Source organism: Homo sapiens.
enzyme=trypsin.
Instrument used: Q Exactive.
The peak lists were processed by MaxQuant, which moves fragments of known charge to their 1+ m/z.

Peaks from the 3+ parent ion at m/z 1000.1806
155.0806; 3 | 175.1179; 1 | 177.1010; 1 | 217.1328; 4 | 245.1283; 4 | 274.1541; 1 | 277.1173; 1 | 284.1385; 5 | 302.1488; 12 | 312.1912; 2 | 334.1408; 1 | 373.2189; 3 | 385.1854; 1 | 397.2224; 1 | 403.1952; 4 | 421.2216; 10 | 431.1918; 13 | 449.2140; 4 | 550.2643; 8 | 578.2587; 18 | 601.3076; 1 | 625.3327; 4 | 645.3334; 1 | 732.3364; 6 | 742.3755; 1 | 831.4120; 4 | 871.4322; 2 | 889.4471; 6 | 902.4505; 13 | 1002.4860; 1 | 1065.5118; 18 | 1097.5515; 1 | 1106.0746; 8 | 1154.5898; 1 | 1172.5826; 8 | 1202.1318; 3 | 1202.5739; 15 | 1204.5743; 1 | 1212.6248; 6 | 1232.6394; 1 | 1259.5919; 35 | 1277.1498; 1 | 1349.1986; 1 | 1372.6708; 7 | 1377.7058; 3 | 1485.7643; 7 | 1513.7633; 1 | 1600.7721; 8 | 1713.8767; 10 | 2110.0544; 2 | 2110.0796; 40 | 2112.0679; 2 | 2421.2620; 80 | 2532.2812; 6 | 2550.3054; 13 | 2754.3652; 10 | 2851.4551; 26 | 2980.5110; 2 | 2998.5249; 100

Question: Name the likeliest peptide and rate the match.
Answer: FPGFEPLTPWILDLLGHYAVMNNPTR (99%)

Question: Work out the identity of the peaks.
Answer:
- 175.12: y1
- 373.22: y3
- 601.31: y5
- 732.34: y6
- 831.41: y7
- 902.45: y8
- 1065.51: y9
- 1202.57: y10
- 1259.59: y11
- 1372.67: y12
- 1485.76: y13
- 1600.77: y14
- 1713.88: y15
- 2110.08: y18
- 1106.07: y19^2+
- 2421.26: y21
- 2550.31: y22
- 1349.20: y23^2+
- 2754.37: y24
- 1377.71: y24^2+
- 2851.46: y25
- 245.13: b2
- 302.15: b3
- 449.21: b4
- 578.26: b5
- 889.45: b8
- 1172.58: b10
- 1513.76: b13
- 1097.55: y19-17^2+
- 1202.13: y21-18^2+
- 2532.28: y22-18
- 284.14: b3-18
- 871.43: b8-18
- 217.13: a2
- 274.15: a3
- 421.22: a4
- 550.26: a5
- 2998.52: p
- 155.08: PG internal
- 277.12: FE internal
- 312.19: PLT internal
- 334.14: GFE internal
- 385.19: TPW internal
- 397.22: PWI internal
- 431.19: PGFE internal
- 625.33: PWILD internal

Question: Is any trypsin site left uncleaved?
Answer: None were missed.